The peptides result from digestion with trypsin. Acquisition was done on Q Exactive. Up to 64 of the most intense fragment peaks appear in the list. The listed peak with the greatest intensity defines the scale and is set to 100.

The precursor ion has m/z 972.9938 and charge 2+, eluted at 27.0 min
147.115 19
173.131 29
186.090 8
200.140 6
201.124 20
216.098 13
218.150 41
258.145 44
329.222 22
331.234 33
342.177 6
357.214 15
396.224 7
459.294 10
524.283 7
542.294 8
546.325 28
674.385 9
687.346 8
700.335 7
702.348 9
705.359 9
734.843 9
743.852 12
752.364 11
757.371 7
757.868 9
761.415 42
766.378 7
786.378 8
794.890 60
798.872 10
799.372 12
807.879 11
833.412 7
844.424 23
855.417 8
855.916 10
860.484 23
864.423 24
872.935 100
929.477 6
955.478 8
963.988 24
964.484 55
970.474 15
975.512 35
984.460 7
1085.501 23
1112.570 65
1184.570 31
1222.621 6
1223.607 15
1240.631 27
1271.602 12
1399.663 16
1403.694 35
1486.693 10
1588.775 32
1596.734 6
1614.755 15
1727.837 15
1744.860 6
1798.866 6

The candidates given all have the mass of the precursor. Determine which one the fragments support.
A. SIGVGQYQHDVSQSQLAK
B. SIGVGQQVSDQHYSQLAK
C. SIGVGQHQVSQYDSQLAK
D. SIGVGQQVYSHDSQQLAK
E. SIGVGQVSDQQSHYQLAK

A: SIGVGQYQHDVSQSQLAK. The counts of b and y ions that match are 39 for A, 27 for B, 27 for C, 26 for D and 24 for E.

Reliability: 0.99
Peaks accounted for: 147.115 [y1], 173.131 [a2], 186.090 [GQ internal], 200.140 [y2-H2O], 201.124 [b2], 216.098 [SQ internal], 218.150 [y2], 258.145 [b3], 329.222 [a4], 331.234 [y3], 342.177 [GVGQ internal], 357.214 [b4], 396.224 [b5-H2O], 459.294 [y4], 524.283 [b6-H2O], 542.294 [b6], 546.325 [y5], 674.385 [y6], 687.346 [b7-H2O], 700.335 [b13 2+], 702.348 [y12 2+], 705.359 [b7], 734.843 [b14-H2O 2+], 743.852 [b14 2+], 757.371 [y13-H2O 2+], 757.868 [y13-NH3 2+], 761.415 [y7], 766.378 [y13 2+], 786.378 [y14-NH3 2+], 794.890 [y14 2+], 798.872 [b15-H2O 2+], 799.372 [b15-NH3 2+], 807.879 [b15 2+], 833.412 [b8], 844.424 [y15 2+], 855.417 [b16-H2O 2+], 855.916 [b16-NH3 2+], 860.484 [y8], 864.423 [b16 2+], 872.935 [y16 2+], 929.477 [y17 2+], 963.988 [parent-H2O 2+], 964.484 [parent-NH3 2+], 970.474 [b9], 975.512 [y9], 1085.501 [b10], 1112.570 [y10], 1184.570 [b11], 1222.621 [y11-H2O], 1223.607 [y11-NH3], 1240.631 [y11], 1271.602 [b12], 1399.663 [b13], 1403.694 [y12], 1486.693 [b14], 1588.775 [y14], 1596.734 [b15-H2O], 1614.755 [b15], 1727.837 [b16], 1744.860 [y16], 1798.866 [b17]